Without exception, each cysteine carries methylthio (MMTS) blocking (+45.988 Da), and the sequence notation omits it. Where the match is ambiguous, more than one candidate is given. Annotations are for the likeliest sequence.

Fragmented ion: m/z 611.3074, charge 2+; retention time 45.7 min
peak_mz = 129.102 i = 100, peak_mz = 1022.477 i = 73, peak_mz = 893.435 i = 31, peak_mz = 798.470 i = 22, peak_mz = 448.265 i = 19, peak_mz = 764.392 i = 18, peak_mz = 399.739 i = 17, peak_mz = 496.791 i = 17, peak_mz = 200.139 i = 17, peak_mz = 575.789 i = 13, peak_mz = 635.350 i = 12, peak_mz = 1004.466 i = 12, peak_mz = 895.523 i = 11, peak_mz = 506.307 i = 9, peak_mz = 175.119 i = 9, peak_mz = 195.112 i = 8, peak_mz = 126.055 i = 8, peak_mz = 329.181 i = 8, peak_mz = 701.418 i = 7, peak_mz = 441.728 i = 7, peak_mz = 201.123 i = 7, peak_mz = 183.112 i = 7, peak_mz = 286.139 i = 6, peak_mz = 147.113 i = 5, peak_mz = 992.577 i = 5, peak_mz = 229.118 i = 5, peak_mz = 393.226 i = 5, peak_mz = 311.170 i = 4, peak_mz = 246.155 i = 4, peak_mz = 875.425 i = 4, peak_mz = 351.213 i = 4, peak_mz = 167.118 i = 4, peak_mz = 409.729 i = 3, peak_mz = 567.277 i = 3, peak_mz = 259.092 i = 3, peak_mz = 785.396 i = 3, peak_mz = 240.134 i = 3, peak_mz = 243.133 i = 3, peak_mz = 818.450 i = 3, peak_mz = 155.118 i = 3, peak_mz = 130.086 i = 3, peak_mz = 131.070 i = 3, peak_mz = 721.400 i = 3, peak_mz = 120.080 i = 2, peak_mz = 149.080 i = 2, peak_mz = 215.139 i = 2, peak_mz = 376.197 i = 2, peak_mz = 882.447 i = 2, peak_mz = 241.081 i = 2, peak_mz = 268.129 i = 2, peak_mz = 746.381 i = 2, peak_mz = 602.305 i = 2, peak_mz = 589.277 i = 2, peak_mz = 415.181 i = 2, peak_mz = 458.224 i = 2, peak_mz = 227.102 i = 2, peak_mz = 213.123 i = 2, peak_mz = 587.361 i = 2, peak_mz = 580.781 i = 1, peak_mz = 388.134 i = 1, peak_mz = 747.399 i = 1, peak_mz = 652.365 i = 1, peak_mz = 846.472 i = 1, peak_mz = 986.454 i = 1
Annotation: 175.12: y1 +R; 246.16: y2 +A; 393.23: y3 +F; 506.31: y4 +L; 635.35: y5 +E; 764.39: y6 +E; 893.44: y7 +E; 1022.48: y8 +E; 575.79: y9 2+ +K; 200.14: b2 +AK; 329.18: b3 +E; 458.22: b4 +E; 376.20: y3-NH3; 746.38: y6-H2O; 875.43: y7-H2O; 1004.47: y8-H2O; 567.28: y9-NH3 2+; 183.11: b2-NH3; 311.17: b3-H2O; 602.31: prec-H2O 2+; 215.14: EL-CO internal; 241.08: EE-H2O internal; 243.13: EL internal; 259.09: EE internal; 388.13: EEE internal; 120.08: Imm-F
Ranked matches:
- AKEEEELFAR - 0.99
Apparently also in the isolation window: VEPPPPAVSTVK (2+, m/z 610.85): 147.11: y1; 229.12: b2; 701.42: y7; 798.47: y8; 895.52: y9; 992.58: y10

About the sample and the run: Species of origin: Marchantia polymorpha. The digestion used trypsin. Which instrument and fragmentation? Orbitrap Exploris 480 and HCD.